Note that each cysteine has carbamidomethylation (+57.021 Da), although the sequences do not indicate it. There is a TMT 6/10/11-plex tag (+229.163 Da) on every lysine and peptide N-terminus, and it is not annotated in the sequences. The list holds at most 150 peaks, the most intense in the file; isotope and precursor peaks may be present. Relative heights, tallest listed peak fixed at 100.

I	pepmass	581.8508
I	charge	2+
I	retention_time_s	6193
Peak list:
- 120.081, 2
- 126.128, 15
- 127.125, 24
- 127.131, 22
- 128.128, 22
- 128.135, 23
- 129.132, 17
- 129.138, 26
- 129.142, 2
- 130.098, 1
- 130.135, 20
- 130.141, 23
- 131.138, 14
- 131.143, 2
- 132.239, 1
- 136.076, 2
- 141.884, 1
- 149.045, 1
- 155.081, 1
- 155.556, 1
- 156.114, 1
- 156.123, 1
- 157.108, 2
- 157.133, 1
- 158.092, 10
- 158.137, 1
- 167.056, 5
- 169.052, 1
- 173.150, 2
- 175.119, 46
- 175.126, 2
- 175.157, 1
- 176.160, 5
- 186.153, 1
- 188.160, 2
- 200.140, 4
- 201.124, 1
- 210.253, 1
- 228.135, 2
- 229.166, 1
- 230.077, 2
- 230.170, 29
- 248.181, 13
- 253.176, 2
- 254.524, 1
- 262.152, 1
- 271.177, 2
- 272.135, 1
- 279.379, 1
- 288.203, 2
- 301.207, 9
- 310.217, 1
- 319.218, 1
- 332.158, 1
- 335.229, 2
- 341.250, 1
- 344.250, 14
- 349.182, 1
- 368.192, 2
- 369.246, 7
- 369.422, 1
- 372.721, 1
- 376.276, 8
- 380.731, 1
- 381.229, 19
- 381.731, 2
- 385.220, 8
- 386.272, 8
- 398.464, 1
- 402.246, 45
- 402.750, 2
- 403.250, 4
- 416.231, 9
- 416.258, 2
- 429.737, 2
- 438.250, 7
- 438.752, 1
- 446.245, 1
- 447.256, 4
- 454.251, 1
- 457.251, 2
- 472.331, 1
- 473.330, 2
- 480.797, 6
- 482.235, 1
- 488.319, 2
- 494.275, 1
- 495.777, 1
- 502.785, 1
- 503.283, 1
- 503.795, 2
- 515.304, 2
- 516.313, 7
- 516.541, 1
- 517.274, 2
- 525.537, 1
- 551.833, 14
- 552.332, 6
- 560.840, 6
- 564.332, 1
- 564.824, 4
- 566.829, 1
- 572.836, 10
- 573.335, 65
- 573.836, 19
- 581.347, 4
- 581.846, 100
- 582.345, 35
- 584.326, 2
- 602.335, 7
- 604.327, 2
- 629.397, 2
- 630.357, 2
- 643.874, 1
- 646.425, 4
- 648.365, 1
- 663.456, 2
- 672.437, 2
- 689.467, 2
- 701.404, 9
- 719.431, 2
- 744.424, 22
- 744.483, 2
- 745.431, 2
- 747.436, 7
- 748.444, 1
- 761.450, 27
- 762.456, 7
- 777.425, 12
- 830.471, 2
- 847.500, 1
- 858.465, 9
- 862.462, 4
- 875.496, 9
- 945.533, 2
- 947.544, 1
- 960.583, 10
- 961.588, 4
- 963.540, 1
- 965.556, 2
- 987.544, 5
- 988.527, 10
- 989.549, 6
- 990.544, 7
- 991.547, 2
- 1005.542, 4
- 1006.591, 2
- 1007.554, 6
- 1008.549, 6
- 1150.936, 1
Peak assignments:
120.081  imm. F
126.128  reporter
127.125  reporter
127.131  reporter
128.128  reporter
128.135  reporter
129.132  reporter
129.138  reporter
129.142  reporter
130.135  reporter
130.141  reporter
131.138  reporter
131.143  reporter
157.108  y(1)-H2O
158.092  y(1)-NH3
175.119  y(1)
200.140  int. NL-CO
228.135  int. NL
230.077  int. DN
230.170  tag ion
271.177  y(2)-NH3
288.203  y(2)
381.229  b(4)++
381.731  b(4)++ isotope
385.220  y(3)-NH3
386.272  b(1)
402.246  y(3)
403.250  y(3) isotope
429.737  b(5)-NH3++
438.250  b(5)++
438.752  b(5)++ isotope
516.313  b(2)-NH3
517.274  y(4)
573.335  prec-NH3++
573.836  prec-NH3++ isotope
581.846  prec++
582.345  prec++ isotope
629.397  b(3)-NH3
630.357  y(5)
646.425  b(3)
744.424  b(4)-NH3
745.431  b(4)-NH3 isotope
761.450  b(4)
762.456  b(4) isotope
777.425  y(6)
847.500  a(5)
858.465  b(5)-NH3
875.496  b(5)
Matches: {"RFIDNLR": "firm, 99%"}
Mods: only the fixed ones; Chemical formula: C49[13C]4H88N15[15N]O13; Precursor error: +4.2 ppm; Explained intensity: 70%; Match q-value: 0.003; Taxon: Homo sapiens; Neutral mass: 1161.687 Da; Residues whose order the peaks leave open: none

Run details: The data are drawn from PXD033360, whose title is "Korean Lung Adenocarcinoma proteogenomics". Sample from Homo sapiens. Recorded for this sample: material: lung tissue; clinical group: never-smoker lung adenocarcinoma without EGFR or ALK alteration; extract: tryptic peptides, high-pH reversed-phase fraction, global proteome; fraction: 10. Proteolysis: trypsin. Instrument: Q Exactive (fragmentation by HCD).